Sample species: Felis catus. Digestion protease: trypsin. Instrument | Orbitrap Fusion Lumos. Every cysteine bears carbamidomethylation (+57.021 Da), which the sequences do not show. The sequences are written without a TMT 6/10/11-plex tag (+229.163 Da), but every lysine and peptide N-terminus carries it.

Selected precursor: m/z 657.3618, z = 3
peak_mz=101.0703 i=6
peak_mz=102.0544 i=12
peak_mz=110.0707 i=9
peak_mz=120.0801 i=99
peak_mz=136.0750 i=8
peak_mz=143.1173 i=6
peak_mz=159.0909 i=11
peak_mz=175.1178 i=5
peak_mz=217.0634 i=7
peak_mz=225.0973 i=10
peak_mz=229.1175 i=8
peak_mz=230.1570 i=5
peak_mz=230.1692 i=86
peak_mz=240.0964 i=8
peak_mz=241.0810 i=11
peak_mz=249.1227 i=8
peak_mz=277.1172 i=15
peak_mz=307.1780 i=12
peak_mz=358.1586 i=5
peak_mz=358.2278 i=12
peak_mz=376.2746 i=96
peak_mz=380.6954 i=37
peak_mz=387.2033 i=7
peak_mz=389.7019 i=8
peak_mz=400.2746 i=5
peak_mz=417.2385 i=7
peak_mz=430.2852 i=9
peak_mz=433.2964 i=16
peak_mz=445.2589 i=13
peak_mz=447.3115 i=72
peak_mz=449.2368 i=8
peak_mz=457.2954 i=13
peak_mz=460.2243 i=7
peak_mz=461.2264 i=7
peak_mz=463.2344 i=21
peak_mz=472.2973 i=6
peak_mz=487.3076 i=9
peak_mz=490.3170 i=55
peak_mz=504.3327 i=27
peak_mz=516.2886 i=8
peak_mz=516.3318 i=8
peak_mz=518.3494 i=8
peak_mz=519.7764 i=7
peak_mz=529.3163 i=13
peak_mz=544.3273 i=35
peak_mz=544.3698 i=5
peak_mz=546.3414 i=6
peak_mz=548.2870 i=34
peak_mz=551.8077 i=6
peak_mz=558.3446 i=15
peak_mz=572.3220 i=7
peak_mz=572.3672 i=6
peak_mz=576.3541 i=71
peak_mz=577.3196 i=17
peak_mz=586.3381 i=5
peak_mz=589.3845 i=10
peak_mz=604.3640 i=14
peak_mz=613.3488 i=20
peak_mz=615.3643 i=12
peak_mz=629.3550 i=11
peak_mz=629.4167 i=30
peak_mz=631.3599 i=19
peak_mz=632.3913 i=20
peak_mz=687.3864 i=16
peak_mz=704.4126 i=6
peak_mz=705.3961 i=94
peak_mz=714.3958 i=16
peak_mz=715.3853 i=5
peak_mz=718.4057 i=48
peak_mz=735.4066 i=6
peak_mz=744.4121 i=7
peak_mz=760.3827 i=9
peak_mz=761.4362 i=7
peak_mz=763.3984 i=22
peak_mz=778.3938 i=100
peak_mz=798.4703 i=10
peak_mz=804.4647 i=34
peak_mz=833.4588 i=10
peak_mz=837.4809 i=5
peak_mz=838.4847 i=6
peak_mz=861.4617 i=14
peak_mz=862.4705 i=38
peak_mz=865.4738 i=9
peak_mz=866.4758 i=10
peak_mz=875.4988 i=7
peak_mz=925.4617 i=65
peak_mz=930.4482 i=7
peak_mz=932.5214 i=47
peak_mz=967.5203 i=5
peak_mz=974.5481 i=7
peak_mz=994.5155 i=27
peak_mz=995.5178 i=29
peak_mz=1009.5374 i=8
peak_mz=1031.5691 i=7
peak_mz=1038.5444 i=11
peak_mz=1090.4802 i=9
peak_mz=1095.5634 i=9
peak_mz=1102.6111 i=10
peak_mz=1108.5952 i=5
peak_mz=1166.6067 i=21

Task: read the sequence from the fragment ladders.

The 3+ precursor at m/z 657.3618 corresponds to a neutral mass of 1969.064 Da.

Beginning at water plus a proton (19.018), read the y ions from the C-terminus:
y1 376.2746: +357.2568 = K(+229.16)
y2 447.3115: +71.0369 = A
y3 576.3541: +129.0426 = E
y4 705.3961: +129.0420 = E
y5 804.4647: +99.0686 = V
y6 875.4988: +71.0341 = A
y7 932.5214: +57.0226 = G
Final y -> MH+: 1037.55 = a gap of unknown composition

b series, N-terminal end first, starting from the mass of a proton (1.007):
b1 358.2278: +357.2205 = Q with the terminal +229.16
b2 445.2589: +87.0311 = S
b3 544.3273: +99.0684 = V
b4 631.3599: +87.0326 = S
b5 778.3938: +147.0339 = M(+15.99)
b6 925.4617: +147.0679 = F
b7 1038.5444: +113.0827 = L/I
b8 1095.5634: +57.0190 = G
b9 1166.6067: +71.0433 = A

The matched peptide is QSVSM[+15.9949]FLGAVEEAK, calculated mass 1969.060 Da. The steps do not tell L from I, so the letters chosen there are not shown by the ladders.

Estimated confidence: confident, 99%
Fragment ions:
  101.07 imm Q
  102.05 imm E
  120.08 imm F
  229.12 int. VE
  230.17 intact tag
  358.16 int. VEE
  358.23 b1
  376.27 y1
  430.29 y2-NH3
  445.26 b2
  447.31 y2
  516.33 a3
  544.33 b3
  558.34 y3-H2O
  576.35 y3
  613.35 b4-H2O
  631.36 b4
  687.39 y4-H2O
  705.40 y4
  714.40 b5-CH4SO
  760.38 b5-H2O
  778.39 b5
  804.46 y5
  861.46 b6-CH4SO
  875.50 y6
  925.46 b6
  932.52 y7
  974.55 b7-CH4SO
  1031.57 b8-CH4SO
  1038.54 b7
  1095.56 b8
  1102.61 b9-CH4SO
  1166.61 b9